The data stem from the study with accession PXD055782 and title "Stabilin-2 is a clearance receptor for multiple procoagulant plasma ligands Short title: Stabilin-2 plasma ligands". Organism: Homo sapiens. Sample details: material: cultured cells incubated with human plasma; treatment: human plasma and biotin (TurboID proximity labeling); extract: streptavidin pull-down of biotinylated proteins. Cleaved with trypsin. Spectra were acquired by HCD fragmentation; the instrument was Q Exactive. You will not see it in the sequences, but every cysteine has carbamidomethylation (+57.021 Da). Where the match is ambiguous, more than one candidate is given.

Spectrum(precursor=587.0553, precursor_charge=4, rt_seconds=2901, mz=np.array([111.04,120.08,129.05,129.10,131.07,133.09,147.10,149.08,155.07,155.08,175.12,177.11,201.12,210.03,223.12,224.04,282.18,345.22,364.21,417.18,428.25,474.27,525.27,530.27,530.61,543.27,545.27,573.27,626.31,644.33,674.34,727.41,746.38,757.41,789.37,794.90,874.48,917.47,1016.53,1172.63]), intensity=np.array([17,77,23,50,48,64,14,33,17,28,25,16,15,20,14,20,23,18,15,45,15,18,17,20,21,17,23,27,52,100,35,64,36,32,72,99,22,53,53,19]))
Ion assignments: 175.12 (y1 +R), 345.22 (y3 +AV), 474.27 (y4 +E), 674.34 (y6 +AE), 789.37 (y7 +D), 917.47 (y8 +K), 1016.53 (y9 +V), 1172.63 (y11 +GV), 746.38 (y14(2+) +GFD), 794.90 (y15(2+) +P), 530.27 (y15(3+)), 428.25 (b4), 543.27 (b5 +N(deam)), 644.33 (b6 +T), 757.41 (b7 +I), 525.27 (b5-18), 626.31 (b6-18), 155.08 (internal PG), 417.18 (internal PGFD), 573.27 (internal PGFDGV), 120.08 (immonium F), 530.61 (y15(3+) iso1)
Match: KAEVN(deam)TIPGFDGVVKDAEEAVR (fairly high, 95%)
Molecular formula: C102H165N27O36
Monoisotopic mass: 2344.1911 Da
Precursor mass error: +0.4 ppm
Matched intensity: 64%
From protein: Propionyl-CoA carboxylase alpha chain, mitochondrial (PCCA, P05165)
Protein positions: 186-207
Species: Homo sapiens
Precursor neutral mass: 2344.192 Da